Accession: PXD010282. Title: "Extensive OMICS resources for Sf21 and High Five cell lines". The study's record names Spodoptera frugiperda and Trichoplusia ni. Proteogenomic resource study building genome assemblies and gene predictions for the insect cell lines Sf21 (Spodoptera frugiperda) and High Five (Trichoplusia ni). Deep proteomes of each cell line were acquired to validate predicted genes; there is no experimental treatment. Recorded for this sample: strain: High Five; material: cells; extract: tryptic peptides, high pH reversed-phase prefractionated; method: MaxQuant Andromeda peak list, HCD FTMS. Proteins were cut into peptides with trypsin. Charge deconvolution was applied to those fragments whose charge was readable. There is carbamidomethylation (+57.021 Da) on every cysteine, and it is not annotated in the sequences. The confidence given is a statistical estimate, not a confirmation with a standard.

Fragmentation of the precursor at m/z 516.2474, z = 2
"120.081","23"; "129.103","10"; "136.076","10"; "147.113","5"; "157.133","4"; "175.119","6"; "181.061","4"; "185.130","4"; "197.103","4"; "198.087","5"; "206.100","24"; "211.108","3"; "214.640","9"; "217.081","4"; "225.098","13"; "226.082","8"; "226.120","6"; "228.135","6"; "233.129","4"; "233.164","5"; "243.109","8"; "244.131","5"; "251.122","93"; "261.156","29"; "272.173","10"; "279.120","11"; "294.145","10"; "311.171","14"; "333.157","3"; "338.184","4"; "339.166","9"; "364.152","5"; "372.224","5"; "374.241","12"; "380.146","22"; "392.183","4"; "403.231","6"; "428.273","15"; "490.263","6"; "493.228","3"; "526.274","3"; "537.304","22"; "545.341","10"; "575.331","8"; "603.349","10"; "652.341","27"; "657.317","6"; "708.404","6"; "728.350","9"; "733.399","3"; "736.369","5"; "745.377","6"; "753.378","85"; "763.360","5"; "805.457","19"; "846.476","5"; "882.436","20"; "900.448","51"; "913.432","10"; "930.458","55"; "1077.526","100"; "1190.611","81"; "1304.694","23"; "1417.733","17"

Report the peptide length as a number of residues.
The peptide has 8 residues.

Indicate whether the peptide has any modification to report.
No, nothing to report.

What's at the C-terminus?
Lysine (K).

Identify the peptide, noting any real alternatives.
1. MFTDYLNK (prob. 99%)

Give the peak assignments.
a2+ at 251.122; y6+ at 753.378; y7+ at 900.448; y2+ at 261.156; F immonium at 120.081; y4+ at 537.304; int TDY at 380.146; y7-H2O+ at 882.436; y3+ at 374.241; b2+ at 279.120; y1-H2O+ at 129.103; Y immonium at 136.076; y2-NH3+ at 244.131; y1+ at 147.113; int FTD at 364.152; int DYL at 392.183; int TDYL at 493.228

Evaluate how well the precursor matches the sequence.
The calculated m/z is 516.2470, so the error is +0.9 ppm.

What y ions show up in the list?
y1, y2, y3, y4, y6 and y7.